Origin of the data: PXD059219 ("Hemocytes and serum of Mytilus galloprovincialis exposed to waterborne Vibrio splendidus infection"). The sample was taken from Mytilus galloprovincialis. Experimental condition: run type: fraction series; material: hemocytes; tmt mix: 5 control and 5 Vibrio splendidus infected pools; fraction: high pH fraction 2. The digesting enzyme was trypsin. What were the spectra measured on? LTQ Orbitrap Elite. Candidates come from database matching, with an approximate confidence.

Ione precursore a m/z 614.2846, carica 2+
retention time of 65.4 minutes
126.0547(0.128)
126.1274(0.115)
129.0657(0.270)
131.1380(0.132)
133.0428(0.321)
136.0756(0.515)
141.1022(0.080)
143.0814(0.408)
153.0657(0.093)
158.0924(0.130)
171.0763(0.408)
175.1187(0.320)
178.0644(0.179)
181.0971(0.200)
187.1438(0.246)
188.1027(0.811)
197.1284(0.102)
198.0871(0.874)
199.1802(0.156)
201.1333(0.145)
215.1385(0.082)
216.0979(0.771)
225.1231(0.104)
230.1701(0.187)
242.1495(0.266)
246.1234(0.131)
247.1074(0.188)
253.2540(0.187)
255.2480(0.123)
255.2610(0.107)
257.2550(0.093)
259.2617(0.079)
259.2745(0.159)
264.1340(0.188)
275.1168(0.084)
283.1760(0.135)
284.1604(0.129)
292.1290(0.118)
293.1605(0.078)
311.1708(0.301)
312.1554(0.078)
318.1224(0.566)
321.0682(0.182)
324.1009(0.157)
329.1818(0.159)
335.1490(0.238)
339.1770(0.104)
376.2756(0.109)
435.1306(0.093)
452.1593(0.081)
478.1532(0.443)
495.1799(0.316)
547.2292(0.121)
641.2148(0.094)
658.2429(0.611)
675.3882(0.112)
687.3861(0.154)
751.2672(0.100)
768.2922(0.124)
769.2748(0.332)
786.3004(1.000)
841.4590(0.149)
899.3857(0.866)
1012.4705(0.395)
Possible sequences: {"NTLIQYC[Carbamidomethyl]C[Carbamidomethyl]R": "firm"}
PTMs: carbamidomethylation on C7 and carbamidomethylation on C8; Chemical formula: C50H82N16O16S2; Calculated mass: 1226.5536 Da; Precursor error: +0.8 ppm; Matched intensity: 67%; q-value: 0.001; Measured neutral mass: 1226.555 Da
Peak labels: 175.1187 [y1] | 335.1490 [y2] | 495.1799 [y3] | 658.2429 [y4] | 786.3004 [y5] | 899.3857 [y6] | 1012.4705 [y7] | 216.0979 [b2] | 329.1818 [b3] | 158.0924 [y1-NH3] | 318.1224 [y2-NH3] | 478.1532 [y3-NH3] | 641.2148 [y4-NH3] | 769.2748 [y5-NH3] | 198.0871 [b2-H2O] | 311.1708 [b3-H2O] | 312.1554 [b3-NH3] | 188.1027 [a2] | 187.1438 [int. TL-CO] | 197.1284 [int. TL-H2O] | 215.1385 [int. TL] | 242.1495 [int. IQ] | 264.1340 [int. QY-CO] | 292.1290 [int. QY] | 321.0682 [int. C[Carbamidomethyl]C[Carbamidomethyl]] | 324.1009 [int. YC[Carbamidomethyl]] | 452.1593 [int. QYC[Carbamidomethyl]] | 133.0428 [imm(C(cam))] | 136.0756 [imm(Y)]